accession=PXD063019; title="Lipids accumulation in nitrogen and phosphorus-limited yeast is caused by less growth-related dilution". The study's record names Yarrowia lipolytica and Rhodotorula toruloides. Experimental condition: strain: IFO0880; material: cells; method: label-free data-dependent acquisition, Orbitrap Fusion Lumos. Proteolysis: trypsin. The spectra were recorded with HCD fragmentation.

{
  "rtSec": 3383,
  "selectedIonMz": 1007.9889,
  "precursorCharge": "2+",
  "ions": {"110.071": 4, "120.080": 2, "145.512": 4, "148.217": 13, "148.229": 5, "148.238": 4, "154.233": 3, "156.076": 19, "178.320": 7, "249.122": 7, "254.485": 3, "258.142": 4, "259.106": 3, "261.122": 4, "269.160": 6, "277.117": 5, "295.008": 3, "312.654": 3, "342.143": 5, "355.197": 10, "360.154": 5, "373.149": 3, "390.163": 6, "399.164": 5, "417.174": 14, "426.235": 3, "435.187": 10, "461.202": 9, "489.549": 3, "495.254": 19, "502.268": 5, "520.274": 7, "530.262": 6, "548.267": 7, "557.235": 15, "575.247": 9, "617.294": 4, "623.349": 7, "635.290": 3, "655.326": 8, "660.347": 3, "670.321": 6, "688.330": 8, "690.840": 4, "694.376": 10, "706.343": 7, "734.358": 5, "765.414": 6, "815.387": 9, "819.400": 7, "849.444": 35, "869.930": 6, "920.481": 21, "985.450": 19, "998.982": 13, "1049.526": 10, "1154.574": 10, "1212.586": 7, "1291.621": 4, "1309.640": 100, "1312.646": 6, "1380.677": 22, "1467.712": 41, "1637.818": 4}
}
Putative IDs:
- EFTGISAPYEAPEKPELH (favoured)
- EFTGISAPYEAPEKPEIH (outside chance)
Ions assigned for the leading candidate: y1 = 156.076 | y2 = 269.160 | y4 = 495.254 | y5 = 623.349 | y7 = 849.444 | y8 = 920.481 | y9 = 1049.526 | y10 = 1212.586 | y11 = 1309.640 | y11(2+) = 655.326 | y12 = 1380.677 | y12(2+) = 690.840 | y13 = 1467.712 | y13(2+) = 734.358 | y15 = 1637.818 | y16(2+) = 869.930 | b2 = 277.117 | b4 = 435.187 | b5 = 548.267 | b7 = 706.343 | y11-H2O = 1291.621 | b2-H2O = 259.106 | b3-H2O = 360.154 | b4-H2O = 417.174 | b5-H2O = 530.262 | b6-H2O = 617.294 | b7-H2O = 688.330 | a2 = 249.122 | a5 = 520.274 | precursor-H2O(2+) = 998.982 | int EK = 258.142 | int PY = 261.122 | int PEK = 355.197 | int PYE = 390.163 | int APEK = 426.235 | int APYE = 461.202 | int PEKPEL = 694.376 | immonium H = 110.071 | immonium F = 120.080